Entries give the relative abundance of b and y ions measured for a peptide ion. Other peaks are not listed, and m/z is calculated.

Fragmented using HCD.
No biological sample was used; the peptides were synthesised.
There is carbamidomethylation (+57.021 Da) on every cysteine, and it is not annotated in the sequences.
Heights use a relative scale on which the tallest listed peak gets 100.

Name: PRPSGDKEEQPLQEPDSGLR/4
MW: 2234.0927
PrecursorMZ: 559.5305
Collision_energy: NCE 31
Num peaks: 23
175.119 7 y1
254.161 11 b2
322.672 54 y6++
345.224 5 y3
375.516 8 b10+++
407.867 18 b11+++
432.257 30 y4
445.561 6 b12+++
451.222 3 y8++
488.248 4 b13+++
498.741 4 b9++
531.262 8 b14+++
547.283 25 y5
562.770 100 b10++
610.294 8 b6
611.297 9 b11++
644.336 89 y6
667.839 41 b12++
731.868 27 b13++
773.379 20 y7
796.389 19 b14++
901.437 19 y8
902.429 9 b16++

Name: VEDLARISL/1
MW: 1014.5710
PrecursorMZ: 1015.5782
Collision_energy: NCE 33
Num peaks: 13
219.134 1 y2
229.118 10 b2
344.145 31 b3
457.229 9 b4
488.319 5 y4
528.266 10 b5
559.356 18 y5
672.440 100 y6
684.367 31 b6
787.467 29 y7
797.452 7 b7
884.484 7 b8
916.510 2 y8

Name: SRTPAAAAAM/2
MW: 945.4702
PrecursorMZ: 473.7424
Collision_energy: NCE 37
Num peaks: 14
150.058 75 y1
221.095 28 y2
244.140 5 b2
292.661 9 b6++
328.180 18 b7++
345.188 5 b3
363.698 2 b8++
442.241 1 b4
513.278 11 b5
584.315 54 b6
602.297 2 y7
655.352 100 b7
726.389 60 b8
797.426 15 b9

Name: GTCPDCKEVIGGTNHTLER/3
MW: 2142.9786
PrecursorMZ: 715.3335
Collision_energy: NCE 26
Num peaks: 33
159.076 5 b2
175.119 7 y1
304.162 1 y2
319.107 8 b3
328.180 5 y5++
385.201 2 y6++
417.246 1 y3
435.725 2 y7++
464.236 9 y8++
474.681 4 b8++
492.746 17 y9++
518.293 9 y4
524.215 9 b9++
531.187 1 b5
549.289 13 y10++
580.757 2 b10++
598.823 2 y11++
655.352 8 y5
769.395 6 y6
807.407 10 y14++
813.854 5 b15++
864.377 1 b16++
864.920 7 y15++
870.443 5 y7
913.447 100 y16++
927.464 8 y8
948.355 7 b8
984.486 33 y9
993.462 15 y17++
1047.423 14 b9
1097.570 8 y10
1160.507 5 b10
1217.529 2 b11

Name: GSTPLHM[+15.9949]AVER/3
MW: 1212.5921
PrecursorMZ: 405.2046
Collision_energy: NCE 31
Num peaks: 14
145.061 13 b2
175.119 39 y1
304.162 25 y2
311.155 3 y5++
370.673 3 b7++
379.684 100 y6++
403.230 27 y3
436.226 35 y7++
474.267 68 y4
484.753 75 y8++
535.277 6 y9++
621.302 44 y5
758.361 33 y6
871.445 7 y7

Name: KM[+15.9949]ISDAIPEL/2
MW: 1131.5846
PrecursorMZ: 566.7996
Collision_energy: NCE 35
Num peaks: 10
132.102 9 y1
261.145 8 y2
276.138 5 b2
358.197 100 y3
389.222 5 b3
476.254 2 b4
591.281 8 b5
662.318 28 b6
775.402 41 b7
1001.497 2 b9